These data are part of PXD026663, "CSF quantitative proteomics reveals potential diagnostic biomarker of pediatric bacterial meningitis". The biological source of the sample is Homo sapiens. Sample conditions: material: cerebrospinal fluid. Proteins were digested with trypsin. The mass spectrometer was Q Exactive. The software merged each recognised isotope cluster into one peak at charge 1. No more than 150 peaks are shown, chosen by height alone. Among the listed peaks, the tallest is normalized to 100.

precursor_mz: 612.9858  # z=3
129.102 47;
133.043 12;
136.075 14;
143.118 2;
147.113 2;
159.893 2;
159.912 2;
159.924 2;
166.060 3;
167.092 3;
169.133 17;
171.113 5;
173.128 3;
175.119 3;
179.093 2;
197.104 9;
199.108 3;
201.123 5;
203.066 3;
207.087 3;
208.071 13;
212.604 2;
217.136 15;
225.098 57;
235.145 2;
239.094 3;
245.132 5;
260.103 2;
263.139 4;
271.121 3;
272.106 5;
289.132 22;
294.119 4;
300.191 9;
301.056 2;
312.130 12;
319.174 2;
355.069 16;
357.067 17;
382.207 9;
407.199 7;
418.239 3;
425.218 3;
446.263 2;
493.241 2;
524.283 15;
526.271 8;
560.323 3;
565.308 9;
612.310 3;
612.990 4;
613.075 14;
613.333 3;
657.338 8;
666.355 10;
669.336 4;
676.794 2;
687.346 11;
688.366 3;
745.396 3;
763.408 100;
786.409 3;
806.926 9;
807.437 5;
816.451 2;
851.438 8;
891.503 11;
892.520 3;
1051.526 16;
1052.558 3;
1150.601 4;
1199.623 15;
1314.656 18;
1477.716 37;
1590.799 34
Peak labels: 763.408 [y7]; 225.098 [b2]; 289.132 [internal C[+57.0215]K]; 1051.526 [y9]; 524.283 [b5]; 136.075 [immonium Y]; 133.043 [immonium C(cam)]; 312.130 [b3]; 687.346 [b6]; 891.503 [y8]; 666.355 [y6]; 806.926 [y14^2+]; 197.104 [a2]; 382.207 [y7^2+]; 300.191 [internal SLV]; 565.308 [y5]; 526.271 [y9^2+]; 657.338 [y11^2+]; 407.199 [b4-18]; 201.123 [internal SL]; 171.113 [internal PT-28]; 263.139 [internal VY]; 669.336 [b6-18]; 294.119 [b3-18]; 1150.601 [y10]; 175.119 [y1]; 199.108 [internal PT]; 786.409 [b7]; 173.128 [internal SL-28]; 418.239 [y4]; 745.396 [y7-18]; 425.218 [b4]; 207.087 [b2-18]; 235.145 [internal VY-28]; 260.103 [internal VC[+57.0215]]; 319.174 [y3]; 446.263 [y8^2+]
Potential peptides:
1. SHSLVYVC[+57.0215]KPTFVGSR (0.99)
Modified residues: carbamidomethylation on C8 | Calculated monoisotopic mass: 1835.9352 Da | Mass error: +0.2 ppm | Share of listed intensity explained: 56% | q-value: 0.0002 | Organism: Homo sapiens | Order not shown by the fragments: S1-H2, G14-S15